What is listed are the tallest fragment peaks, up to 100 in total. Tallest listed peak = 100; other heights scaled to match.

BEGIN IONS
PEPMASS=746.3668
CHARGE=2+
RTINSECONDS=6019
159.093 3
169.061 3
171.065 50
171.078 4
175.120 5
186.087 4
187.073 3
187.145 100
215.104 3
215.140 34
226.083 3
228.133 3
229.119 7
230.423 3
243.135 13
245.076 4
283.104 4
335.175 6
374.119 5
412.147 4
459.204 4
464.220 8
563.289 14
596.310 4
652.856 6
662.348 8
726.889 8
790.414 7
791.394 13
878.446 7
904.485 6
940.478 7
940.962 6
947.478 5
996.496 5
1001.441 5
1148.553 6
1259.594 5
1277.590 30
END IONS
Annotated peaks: {"y3 +GMK": 335.175, "y4 +E": 464.220, "y5 +V": 563.289, "y6 +V": 662.348, "y7 +E": 791.394, "y8 +L": 904.485, "y10 +DE": 1148.553, "y11 +E": 1277.590, "b2 +TI": 215.140, "b4 +ED": 459.204, "y11-H2O": 1259.594, "a2": 187.145, "int(EG-H2O)": 169.061, "int(EG)": 187.073, "int(EV)": 229.119, "int(IE)": 243.135, "int(ED)": 245.076, "int(EDE)": 374.119}
Ranked matches:
1. TIEDELEVVEGMK (secure, 99%)
Chemical formula: C63H106N14O25S
Backbone bonds with an ion: 9 of 12
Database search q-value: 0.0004
Protein match: Mitochondrial chaperonin (HSP60, B5YLQ5)

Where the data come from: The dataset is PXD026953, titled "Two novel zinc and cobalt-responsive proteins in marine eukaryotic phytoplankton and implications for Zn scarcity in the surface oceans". Recorded for this sample: organism: Thalassiosira pseudonana; strain: CCMP1335; material: whole cells; treatment: cobalt added (no zinc); time: log phase; medium: EDTA-buffered trace metal seawater medium. Enzyme used for proteolysis: trypsin. The measurements were made on Q Exactive.